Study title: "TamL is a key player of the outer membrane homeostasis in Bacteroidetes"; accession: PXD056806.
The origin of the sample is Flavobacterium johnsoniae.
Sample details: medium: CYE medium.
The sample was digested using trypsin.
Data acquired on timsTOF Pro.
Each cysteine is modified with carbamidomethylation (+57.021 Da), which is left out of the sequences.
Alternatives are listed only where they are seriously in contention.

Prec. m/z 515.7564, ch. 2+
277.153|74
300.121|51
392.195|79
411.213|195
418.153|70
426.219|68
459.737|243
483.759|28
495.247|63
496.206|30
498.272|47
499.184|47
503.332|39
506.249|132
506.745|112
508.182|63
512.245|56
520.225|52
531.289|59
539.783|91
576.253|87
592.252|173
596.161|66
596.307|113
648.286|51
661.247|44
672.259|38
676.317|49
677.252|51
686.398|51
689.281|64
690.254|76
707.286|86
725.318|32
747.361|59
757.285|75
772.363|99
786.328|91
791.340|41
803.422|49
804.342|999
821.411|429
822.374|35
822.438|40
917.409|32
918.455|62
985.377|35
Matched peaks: internal PDS (300.121), prec-H2O 2+ (506.745), y5 (592.252), y6-H2O (689.281), y6-NH3 (690.254), y6 (707.286), y7-H2O (786.328), y7 (804.342), y8 (917.409)
First choice: ILPDSNEDK
Assignment confidence: 99%
Molecular formula: C43H71N11O18
Precursor mass error: +0.4 ppm
Bond coverage: 4 of 8
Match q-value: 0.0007
Observed mass: 1029.498 Da
Residues whose order the peaks leave open: S5-K9